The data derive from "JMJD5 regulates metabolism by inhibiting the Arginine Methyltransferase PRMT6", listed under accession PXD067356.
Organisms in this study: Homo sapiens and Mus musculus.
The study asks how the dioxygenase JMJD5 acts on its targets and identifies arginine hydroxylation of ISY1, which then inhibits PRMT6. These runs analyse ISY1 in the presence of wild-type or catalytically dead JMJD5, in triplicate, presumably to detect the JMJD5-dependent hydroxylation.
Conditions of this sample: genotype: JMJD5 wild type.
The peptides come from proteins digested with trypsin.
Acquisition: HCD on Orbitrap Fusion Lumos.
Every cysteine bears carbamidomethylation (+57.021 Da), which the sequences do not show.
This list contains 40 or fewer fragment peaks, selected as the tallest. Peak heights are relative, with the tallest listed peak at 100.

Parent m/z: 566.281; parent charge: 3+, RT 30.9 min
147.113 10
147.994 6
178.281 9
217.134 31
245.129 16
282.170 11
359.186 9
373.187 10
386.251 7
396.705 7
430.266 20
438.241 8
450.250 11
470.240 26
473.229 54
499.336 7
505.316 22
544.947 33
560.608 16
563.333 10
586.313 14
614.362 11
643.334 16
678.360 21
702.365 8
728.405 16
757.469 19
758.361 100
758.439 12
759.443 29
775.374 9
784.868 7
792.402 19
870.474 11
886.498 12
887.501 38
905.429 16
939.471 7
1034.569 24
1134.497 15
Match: RAMNLGDFNDIM(ox)RK
Match probability: 99%
Mods: oxidation on M12
Molecular formula: C70H117N23O22S2
Calculated monoisotopic mass: 1695.8185 Da
Intensity explained: 62%
From protein: Trinucleotide repeat-containing gene 6B protein (TNRC6B, Q9UPQ9)
Organism: Homo sapiens
Measured neutral mass: 1695.821 Da
Order taken from the database: R1-M3, M12-R13
Interpreted peaks: 147.113 (y1), 282.170 (y4²⁺), 359.186 (b3), 386.251 (y3-CH4SO), 396.705 (y6²⁺), 438.241 (y7-CH4SO²⁺), 450.250 (y3), 470.240 (y7²⁺), 473.229 (b4), 499.336 (y4-CH4SO), 544.947 (parent-CH4SO³⁺), 560.608 (parent-NH3³⁺), 563.333 (y4), 586.313 (b5), 614.362 (y5-CH4SO), 643.334 (b6), 678.360 (y5), 728.405 (y6-CH4SO), 758.361 (b7), 775.374 (y6-NH3), 792.402 (y6), 905.429 (b8), 939.471 (y7), 1134.497 (b10)